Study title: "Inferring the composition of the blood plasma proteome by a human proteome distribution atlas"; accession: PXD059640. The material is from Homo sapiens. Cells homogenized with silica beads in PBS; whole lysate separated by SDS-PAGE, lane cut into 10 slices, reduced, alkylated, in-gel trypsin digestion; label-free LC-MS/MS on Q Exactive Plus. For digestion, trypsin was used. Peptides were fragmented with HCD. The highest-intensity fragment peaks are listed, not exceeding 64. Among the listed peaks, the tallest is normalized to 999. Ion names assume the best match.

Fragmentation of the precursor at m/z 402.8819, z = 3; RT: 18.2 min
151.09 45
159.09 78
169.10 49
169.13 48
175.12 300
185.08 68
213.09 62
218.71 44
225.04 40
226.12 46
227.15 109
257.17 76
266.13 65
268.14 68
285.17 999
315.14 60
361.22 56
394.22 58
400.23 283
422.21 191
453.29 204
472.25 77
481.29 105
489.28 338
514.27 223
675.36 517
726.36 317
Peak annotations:
- 175.12: y1
- 400.23: y3
- 514.27: y4
- 726.36: y6
- 285.17: b2
- 481.29: b4
- 268.14: b2-NH3
- 675.36: b6-H2O
- 257.17: a2
- 453.29: a4
- 213.09: internal PD
- 226.12: internal QP
Ranking:
  RQPVPDNPQR, very strong
Mods: none; Monoisotopic mass: 1205.6265 Da; Cleavages seen: 5 of 9; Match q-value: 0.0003; Species: Homo sapiens; Measured neutral mass: 1205.624 Da